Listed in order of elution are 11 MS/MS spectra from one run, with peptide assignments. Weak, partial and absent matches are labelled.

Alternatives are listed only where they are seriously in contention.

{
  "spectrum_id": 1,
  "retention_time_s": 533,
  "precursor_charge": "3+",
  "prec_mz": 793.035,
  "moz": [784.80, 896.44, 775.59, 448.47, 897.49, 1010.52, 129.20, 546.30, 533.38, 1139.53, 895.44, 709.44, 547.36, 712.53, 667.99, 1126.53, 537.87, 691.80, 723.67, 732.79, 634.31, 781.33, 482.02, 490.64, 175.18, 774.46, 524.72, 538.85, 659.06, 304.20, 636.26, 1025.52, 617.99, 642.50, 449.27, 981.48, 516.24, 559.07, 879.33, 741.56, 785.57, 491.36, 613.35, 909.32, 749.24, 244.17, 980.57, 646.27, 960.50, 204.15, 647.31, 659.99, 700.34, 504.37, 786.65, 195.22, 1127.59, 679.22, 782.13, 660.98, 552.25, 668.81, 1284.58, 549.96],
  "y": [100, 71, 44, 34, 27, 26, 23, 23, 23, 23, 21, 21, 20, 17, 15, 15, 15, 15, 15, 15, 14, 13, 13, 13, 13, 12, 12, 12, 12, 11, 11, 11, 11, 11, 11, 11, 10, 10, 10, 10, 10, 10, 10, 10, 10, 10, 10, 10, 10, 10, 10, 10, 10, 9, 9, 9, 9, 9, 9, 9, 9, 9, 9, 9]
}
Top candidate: EKVHENENIGTTEPGEHQ[Deamidated]EAK
Confidence: leaning, 70%
Fragment annotation: y8++ at 448.47 | b8++ at 490.64 | y5+ at 613.35 | b12-H2O++ at 667.99 | b13++ at 741.56 | y8-NH3+ at 879.33 | y8+ at 896.44 | y8+ isotope at 897.49 | b8+ at 980.57 | y9+ at 1025.52 | y10+ at 1126.53 | y10+ isotope at 1127.59 | y12+ at 1284.58

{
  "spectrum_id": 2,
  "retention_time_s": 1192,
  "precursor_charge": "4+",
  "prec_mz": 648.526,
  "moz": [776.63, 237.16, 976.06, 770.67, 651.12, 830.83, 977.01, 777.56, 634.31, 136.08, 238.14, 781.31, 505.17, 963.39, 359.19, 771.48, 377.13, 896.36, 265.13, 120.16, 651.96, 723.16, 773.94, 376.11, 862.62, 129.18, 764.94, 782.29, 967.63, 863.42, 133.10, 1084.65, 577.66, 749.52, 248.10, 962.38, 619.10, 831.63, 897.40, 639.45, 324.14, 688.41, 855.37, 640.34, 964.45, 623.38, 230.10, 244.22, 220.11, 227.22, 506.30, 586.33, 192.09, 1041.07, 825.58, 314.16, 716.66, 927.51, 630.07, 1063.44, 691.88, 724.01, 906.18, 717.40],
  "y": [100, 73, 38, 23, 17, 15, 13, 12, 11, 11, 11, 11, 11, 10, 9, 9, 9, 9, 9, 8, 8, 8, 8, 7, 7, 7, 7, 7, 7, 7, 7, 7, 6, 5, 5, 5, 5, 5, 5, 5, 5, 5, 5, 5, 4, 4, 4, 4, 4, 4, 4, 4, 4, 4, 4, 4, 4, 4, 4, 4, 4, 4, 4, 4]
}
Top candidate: TYC[Carbamidomethyl]SEPEKVDKDNEDFQ[Deamidated]ESNR
Confidence: leaning, 70%
Competing matches: TYC[Carbamidomethyl]SEPEKVDKDNEDFQESN[Deamidated]R (doubtful, 25%)
Fragment annotation for the leading candidate: F immonium at 120.16 | Y immonium at 136.08 | a2+ at 237.16 | b2+ at 265.13 | y3-NH3+ at 359.19 | y3+ at 376.11 | y4+ at 505.17 | y4+ isotope at 506.30 | y5+ at 634.31 | y16+++ at 651.12 | y11++ at 691.88 | y12++ at 749.52 | y19+++ at 776.63 | y6+ at 781.31 | y6+ isotope at 782.29 | y20+++ at 830.83 | y7+ at 896.36 | y7+ isotope at 897.40 | y15++ at 927.51 | y16++ at 976.06

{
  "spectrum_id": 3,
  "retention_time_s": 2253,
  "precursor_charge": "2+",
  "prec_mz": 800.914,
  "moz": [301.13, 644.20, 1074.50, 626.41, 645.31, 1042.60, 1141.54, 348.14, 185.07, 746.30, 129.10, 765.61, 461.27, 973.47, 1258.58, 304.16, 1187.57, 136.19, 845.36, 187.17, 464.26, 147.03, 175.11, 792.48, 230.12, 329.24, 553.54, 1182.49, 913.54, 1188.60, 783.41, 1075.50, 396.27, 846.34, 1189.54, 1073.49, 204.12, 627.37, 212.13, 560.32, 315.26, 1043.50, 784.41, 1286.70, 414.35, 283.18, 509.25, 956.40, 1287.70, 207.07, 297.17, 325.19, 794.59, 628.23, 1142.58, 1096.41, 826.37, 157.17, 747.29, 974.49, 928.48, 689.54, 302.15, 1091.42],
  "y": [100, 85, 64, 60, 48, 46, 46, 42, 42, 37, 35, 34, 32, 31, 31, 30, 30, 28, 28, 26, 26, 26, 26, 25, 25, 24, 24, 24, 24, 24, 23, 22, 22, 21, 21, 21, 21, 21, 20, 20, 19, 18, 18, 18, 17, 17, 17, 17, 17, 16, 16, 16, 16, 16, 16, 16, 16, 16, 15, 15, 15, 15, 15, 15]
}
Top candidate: GATLALTQVTPQ[Deamidated]DER
Confidence: fairly confident, 85%
Calculated monoisotopic mass: 1599.8104 Da
Fragment annotation: b2+ at 129.10 | y1-H2O+ at 157.17 | y1+ at 175.11 | b3-H2O+ at 212.13 | b3+ at 230.12 | y2+ at 304.16 | a4+ at 315.26 | b4-H2O+ at 325.19 | b5-H2O+ at 396.27 | b5+ or y7-H2O++ at 414.35 | b6-H2O+ at 509.25 | y5+ at 645.31 | y6+ at 746.30 | y6+ isotope at 747.29 | y7+ at 845.36 | y8-NH3+ or b10+ at 956.40 | y8+ at 973.47 | y8+ isotope at 974.49 | y9+ at 1074.50 | y9+ isotope at 1075.50 | b12+ at 1182.49 | y10+ at 1187.57 | y10+ isotope at 1188.60 | y11+ at 1258.58

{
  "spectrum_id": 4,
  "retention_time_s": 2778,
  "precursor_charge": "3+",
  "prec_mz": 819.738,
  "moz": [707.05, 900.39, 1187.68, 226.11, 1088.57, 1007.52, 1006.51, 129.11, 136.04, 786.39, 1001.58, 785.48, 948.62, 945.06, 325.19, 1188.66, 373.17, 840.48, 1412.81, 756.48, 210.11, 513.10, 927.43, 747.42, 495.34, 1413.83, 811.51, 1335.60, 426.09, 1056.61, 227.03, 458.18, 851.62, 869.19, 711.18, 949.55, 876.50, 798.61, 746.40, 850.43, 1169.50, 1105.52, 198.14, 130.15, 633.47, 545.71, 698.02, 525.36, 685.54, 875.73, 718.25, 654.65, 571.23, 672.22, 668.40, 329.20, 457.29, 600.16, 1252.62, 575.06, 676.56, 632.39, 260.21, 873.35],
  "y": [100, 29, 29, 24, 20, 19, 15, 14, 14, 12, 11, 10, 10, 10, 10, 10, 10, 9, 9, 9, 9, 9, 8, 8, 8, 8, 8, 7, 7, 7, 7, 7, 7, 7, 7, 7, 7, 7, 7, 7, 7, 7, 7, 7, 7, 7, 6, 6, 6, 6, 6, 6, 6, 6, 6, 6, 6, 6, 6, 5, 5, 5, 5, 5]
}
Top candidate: IRGESELYTSDTVMQ[Deamidated]NPQFIK
Confidence: tentative, 45%
Competing matches: IRGESELYTSDTVMQN[Deamidated]PQFIK (doubtful, 25%); IRGESELYTSDTVMQNPQ[Deamidated]FIK (doubtful, 25%)
Fragment annotation for the leading candidate: y1-H2O+ at 129.11 | Y immonium at 136.04 | y2+ at 260.21 | y5+ at 632.39 | b6+ at 672.22 | b7+ at 785.48 | b8+ at 948.62 | b8+ isotope at 949.55 | y17++ at 1001.58 | y8+ at 1006.51 | y9-NH3+ at 1088.57 | y9+ at 1105.52

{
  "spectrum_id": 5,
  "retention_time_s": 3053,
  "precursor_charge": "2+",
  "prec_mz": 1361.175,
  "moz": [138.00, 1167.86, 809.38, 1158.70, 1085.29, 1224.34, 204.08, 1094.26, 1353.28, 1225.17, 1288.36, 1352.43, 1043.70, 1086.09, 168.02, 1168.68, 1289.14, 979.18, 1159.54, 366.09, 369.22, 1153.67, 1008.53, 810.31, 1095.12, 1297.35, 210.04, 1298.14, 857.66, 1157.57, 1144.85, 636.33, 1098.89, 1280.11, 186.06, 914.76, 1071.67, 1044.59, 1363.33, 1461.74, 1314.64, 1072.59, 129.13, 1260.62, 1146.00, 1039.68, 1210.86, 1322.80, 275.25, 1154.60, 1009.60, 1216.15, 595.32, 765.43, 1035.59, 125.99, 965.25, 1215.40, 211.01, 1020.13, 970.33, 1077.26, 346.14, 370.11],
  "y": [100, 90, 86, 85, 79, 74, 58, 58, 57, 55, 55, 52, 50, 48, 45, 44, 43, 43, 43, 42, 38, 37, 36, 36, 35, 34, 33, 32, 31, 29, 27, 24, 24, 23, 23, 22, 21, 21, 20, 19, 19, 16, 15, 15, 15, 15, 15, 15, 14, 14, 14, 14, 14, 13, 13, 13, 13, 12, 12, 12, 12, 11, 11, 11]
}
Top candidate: LVRPEVDVMCTAFHDNEETFLKK
Confidence: confident, 99%
Calculated monoisotopic mass: 2720.3302 Da
Fragment annotation: y1-H2O+ at 129.13 | y2+ at 275.25 | b3+ at 369.22 | b3+ isotope at 370.11 | b5+ at 595.32 | y5+ at 636.33 | y6+ at 765.43 | b7+ at 809.38 | b7+ isotope at 810.31 | b15++ at 857.66 | b17++ at 979.18 | y8+ at 1008.53 | y8+ isotope at 1009.60 | b9+ at 1039.68 | b18++ at 1043.70 | b19++ at 1094.26 | y10+ at 1260.62 | b22++ at 1288.36 | b12+ at 1314.64 | precursor-H2O++ at 1352.43 | b13+ at 1461.74

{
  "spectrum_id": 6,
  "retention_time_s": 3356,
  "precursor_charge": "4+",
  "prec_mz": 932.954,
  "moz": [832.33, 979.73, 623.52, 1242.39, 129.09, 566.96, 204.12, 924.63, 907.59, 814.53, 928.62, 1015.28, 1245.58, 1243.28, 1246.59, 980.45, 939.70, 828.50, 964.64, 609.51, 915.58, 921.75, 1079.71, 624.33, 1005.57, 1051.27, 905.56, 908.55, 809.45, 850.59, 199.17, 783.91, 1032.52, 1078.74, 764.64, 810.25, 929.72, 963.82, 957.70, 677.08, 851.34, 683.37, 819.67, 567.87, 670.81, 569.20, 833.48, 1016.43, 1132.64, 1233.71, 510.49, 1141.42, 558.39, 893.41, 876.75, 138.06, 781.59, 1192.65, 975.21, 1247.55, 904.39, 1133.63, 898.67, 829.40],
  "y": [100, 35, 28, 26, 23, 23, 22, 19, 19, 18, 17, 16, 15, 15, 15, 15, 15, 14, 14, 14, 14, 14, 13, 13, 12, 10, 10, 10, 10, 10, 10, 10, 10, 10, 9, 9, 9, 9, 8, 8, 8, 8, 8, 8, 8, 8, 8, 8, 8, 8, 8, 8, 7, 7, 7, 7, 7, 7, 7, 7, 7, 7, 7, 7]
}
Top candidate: ILKDHNC[Carbamidomethyl]HNLPEGVADLTQIDVNVQDHFWDGK with an M+1 precursor
Confidence: leaning, 75%
Competing matches: ILKDHNC[Carbamidomethyl]HNLPEGVADLTQIDVN[Deamidated]VQDHFWDGK (doubtful, 10%)
Fragment annotation for the leading candidate: y1-H2O+ at 129.09 | a2+ at 199.17 | y2+ at 204.12 | b9++ at 566.96 | b10++ or y10++ at 623.52 | b14++ at 814.53 | y22+++ or b22+++ at 828.50 | y7+ at 904.39 | b16++ at 907.59 | b17++ at 963.82 | b18-H2O++ at 1005.57 | y8+ at 1032.52 | y18++ at 1051.27 | b19++ at 1078.74 | b9+ at 1132.64 | b9+ isotope at 1133.63 | b21++ at 1192.65 | b22++ or y22++ at 1242.39 | y10+ or b10+ at 1245.58

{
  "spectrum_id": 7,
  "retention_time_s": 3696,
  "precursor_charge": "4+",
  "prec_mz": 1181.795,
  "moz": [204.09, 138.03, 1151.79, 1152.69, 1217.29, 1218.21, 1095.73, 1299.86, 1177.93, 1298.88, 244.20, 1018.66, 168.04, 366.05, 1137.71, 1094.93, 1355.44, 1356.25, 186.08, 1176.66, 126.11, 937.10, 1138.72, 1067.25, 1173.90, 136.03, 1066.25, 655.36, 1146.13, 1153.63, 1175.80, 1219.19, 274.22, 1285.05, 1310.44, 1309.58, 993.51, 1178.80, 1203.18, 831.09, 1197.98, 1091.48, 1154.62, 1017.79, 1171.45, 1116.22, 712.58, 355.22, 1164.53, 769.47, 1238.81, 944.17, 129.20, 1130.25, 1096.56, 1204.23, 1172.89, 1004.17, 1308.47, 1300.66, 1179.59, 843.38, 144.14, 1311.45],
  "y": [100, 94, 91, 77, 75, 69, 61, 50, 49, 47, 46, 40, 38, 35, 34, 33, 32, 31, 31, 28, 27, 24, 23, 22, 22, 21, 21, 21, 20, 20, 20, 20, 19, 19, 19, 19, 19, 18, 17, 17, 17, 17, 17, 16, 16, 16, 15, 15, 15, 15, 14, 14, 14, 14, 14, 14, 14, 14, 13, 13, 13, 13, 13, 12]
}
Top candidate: TN[Deamidated]TFRPTMPEEVTRPNYPGIMYLQSDFDLGC[Carbamidomethyl]TC[Carbamidomethyl]DDKVEPK with an M+1 precursor
Confidence: fairly confident, 85%
Calculated monoisotopic mass: 4722.1387 Da
Fragment annotation: y1-H2O+ at 129.20 | Y immonium at 136.03 | y2+ at 244.20 | y3-H2O+ at 355.22 | b16++ at 937.10 | b17++ at 1018.66 | b18++ at 1067.25 | y9+ at 1091.48 | b19++ at 1095.73 | b20++ at 1151.79 | b10+ at 1176.66 | b21++ at 1217.29 | b33+++ or b22++ at 1298.88 | y11+ at 1308.47 | b23++ at 1355.44

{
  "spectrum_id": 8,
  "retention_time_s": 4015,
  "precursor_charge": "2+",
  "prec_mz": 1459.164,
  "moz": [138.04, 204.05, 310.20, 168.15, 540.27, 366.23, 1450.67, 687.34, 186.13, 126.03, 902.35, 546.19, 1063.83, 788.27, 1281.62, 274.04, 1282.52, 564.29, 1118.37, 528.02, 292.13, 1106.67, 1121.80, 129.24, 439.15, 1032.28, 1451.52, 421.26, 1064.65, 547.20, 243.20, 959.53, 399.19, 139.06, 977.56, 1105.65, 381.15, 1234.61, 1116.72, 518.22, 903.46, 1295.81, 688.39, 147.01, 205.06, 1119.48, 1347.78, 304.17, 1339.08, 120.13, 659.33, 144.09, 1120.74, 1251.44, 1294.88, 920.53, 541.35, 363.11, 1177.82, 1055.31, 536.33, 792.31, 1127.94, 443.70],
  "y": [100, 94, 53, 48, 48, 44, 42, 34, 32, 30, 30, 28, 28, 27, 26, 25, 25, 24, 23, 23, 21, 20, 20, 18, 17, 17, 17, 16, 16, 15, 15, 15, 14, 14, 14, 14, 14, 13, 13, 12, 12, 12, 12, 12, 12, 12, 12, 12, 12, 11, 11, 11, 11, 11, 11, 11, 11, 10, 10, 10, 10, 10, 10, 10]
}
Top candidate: ELSSFIDKGQELCADYSENTFTEYK
Confidence: confident, 99%
Calculated monoisotopic mass: 2916.3011 Da
Fragment annotation: F immonium at 120.13 | y1+ at 147.01 | b2+ at 243.20 | y2-H2O+ at 292.13 | y2+ at 310.20 | b4-H2O+ at 399.19 | y3-H2O+ at 421.26 | y3+ at 439.15 | a5+ at 536.33 | y4+ at 540.27 | y4+ isotope at 541.35 | b5-H2O+ at 546.19 | b5+ at 564.29 | b6-H2O+ at 659.33 | y5+ at 687.34 | y5+ isotope at 688.39 | y6+ at 788.27 | b7+ at 792.31 | y7+ or b8-H2O+ at 902.35 | b8+ at 920.53 | b9-H2O+ at 959.53 | b9+ at 977.56 | b10+ at 1105.65 | y9+ at 1118.37 | y9+ isotope at 1119.48 | b11+ at 1234.61 | y10+ at 1281.62 | y10+ isotope at 1282.52 | b12+ at 1347.78

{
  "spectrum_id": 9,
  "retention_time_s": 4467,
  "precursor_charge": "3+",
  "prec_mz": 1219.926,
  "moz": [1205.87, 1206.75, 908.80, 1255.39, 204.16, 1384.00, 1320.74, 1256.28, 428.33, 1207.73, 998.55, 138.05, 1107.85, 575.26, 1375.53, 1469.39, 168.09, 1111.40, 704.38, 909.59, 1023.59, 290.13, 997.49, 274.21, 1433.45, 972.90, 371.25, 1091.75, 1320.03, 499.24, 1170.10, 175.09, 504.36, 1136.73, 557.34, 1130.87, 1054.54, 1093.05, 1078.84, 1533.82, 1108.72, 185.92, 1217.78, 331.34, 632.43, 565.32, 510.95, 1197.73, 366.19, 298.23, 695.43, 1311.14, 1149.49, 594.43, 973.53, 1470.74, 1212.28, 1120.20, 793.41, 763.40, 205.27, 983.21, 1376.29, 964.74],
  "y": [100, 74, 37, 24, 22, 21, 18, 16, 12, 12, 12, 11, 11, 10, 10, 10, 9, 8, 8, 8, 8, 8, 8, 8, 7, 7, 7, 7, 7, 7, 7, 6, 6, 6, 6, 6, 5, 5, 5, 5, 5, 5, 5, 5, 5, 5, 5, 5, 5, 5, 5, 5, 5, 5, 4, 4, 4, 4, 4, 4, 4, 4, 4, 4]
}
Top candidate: EC[Carbamidomethyl]VGFEAVQEVPVGLVQ[Deamidated]PASATLYDYYNPERR
Confidence: doubtful, 20%
Competing matches: EC[Carbamidomethyl]VGFEAVQEVPVGLVQPASATLYDYYN[Deamidated]PERR (doubtful, 15%)
Fragment annotation for the leading candidate: y1+ at 175.09 | b2+ at 290.13 | y2+ at 331.34 | b3-H2O+ at 371.25 | b4-H2O+ at 428.33 | y7++ at 499.24 | y4+ at 557.34 | b5-H2O+ or b10++ at 575.26 | b6-H2O+ at 704.38 | b7+ at 793.41 | y15++ at 908.80 | y16++ at 972.90 | y7+ at 997.49 | y19++ at 1107.85 | b10+ at 1149.49 | y21++ at 1205.87 | y22++ at 1255.39 | y24-NH3++ at 1375.53 | y24++ at 1384.00 | y25++ at 1433.45

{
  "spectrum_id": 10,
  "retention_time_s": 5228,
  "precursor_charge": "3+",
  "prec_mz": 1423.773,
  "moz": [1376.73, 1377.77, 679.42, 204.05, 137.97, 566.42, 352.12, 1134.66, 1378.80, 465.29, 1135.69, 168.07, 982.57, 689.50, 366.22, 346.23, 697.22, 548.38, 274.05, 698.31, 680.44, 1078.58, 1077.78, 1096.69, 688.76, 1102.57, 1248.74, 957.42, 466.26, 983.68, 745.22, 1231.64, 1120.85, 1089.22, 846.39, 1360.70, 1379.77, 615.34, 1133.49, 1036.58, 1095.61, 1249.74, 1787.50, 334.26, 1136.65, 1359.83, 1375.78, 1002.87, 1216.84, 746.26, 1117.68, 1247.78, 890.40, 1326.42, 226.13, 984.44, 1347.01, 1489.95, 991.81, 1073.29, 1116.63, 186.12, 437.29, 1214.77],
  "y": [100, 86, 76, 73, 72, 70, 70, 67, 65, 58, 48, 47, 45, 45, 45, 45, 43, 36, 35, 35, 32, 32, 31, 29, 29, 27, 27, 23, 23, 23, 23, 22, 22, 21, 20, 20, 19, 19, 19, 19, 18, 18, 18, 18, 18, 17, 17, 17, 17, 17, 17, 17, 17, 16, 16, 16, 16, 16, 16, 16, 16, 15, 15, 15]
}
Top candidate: TIHLTMPQLVLQGSYDLQDLLAQAELPAILHTELNLQK with an M+1 precursor
Confidence: fairly confident, 85%
Calculated monoisotopic mass: 4267.2926 Da
Fragment annotation: b3-H2O+ at 334.26 | b3+ at 352.12 | a4+ at 437.29 | b4+ at 465.29 | b4+ isotope at 466.26 | y9++ or b5-H2O+ at 548.38 | b5+ at 566.42 | y5+ at 615.34 | b6-H2O+ or b12-H2O++ at 679.42 | b12++ or y12++ at 688.76 | b6+ at 697.22 | y8+ at 982.57 | y8+ isotope at 983.68 | b19++ at 1077.78 | y29+++ or y9-NH3+ at 1078.58 | y9+ at 1095.61 | b10-H2O+ or y30+++ at 1116.63 | b10-NH3+ at 1117.68 | b10+ at 1134.66 | b10+ isotope at 1135.69 | b11+ at 1247.78 | y12-NH3+ at 1359.83 | b12+ at 1375.78 | y12+ at 1376.73 | y12+ isotope at 1377.77 | y13+ at 1489.95

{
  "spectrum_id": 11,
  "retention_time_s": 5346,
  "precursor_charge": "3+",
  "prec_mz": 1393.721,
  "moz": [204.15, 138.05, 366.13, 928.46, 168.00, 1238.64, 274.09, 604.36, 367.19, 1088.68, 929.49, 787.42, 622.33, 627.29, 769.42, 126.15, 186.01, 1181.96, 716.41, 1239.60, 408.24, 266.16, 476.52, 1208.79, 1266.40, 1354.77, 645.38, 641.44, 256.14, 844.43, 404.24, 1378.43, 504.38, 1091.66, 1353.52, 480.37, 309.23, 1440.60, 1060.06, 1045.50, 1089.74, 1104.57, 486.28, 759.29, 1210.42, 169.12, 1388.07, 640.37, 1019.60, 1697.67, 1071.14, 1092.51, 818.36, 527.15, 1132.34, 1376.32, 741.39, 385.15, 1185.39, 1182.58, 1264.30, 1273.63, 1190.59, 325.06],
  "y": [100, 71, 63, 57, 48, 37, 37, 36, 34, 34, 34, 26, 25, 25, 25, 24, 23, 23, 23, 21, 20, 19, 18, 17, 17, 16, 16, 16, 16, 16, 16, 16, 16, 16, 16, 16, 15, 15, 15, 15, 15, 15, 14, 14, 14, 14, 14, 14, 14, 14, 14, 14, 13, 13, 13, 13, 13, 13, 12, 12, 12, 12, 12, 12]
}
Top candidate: AAPSVTLFPPSSEELQANKATLVC[Carbamidomethyl]LISDFYPGAVTVAWK with an M+1 precursor
Confidence: tentative, 50%
Competing matches: AAPSVTLFPPSSEELQ[Deamidated]ANKATLVC[Carbamidomethyl]LISDFYPGAVTVAWK (doubtful, 20%); AAPSVTLFPPSSEELQAN[Deamidated]KATLVC[Carbamidomethyl]LISDFYPGAVTVAWK (doubtful, 15%)
Fragment annotation for the leading candidate: b4-H2O+ at 309.23 | y3+ at 404.24 | b5-H2O+ at 408.24 | y4-NH3+ at 486.28 | b6+ at 527.15 | y5+ at 604.36 | b7-H2O+ at 622.33 | b7+ at 640.37 | b8-H2O+ at 769.42 | b8+ at 787.42 | y9+ at 928.46 | y9+ isotope at 929.49 | y10+ at 1091.66 | y10+ isotope at 1092.51 | y11+ at 1238.64 | y11+ isotope at 1239.60 | y12+ at 1353.52 | y13+ at 1440.60

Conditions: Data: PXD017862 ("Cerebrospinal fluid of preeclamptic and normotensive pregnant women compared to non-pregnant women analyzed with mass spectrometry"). Source organism: Homo sapiens. Recorded for this sample: material: cerebrospinal fluid; clinical group: non-pregnant. The proteins had been digested by trypsin. Which instrument and fragmentation? Orbitrap Fusion Lumos and HCD. Expect fragment mass errors of up to 0.5 m/z.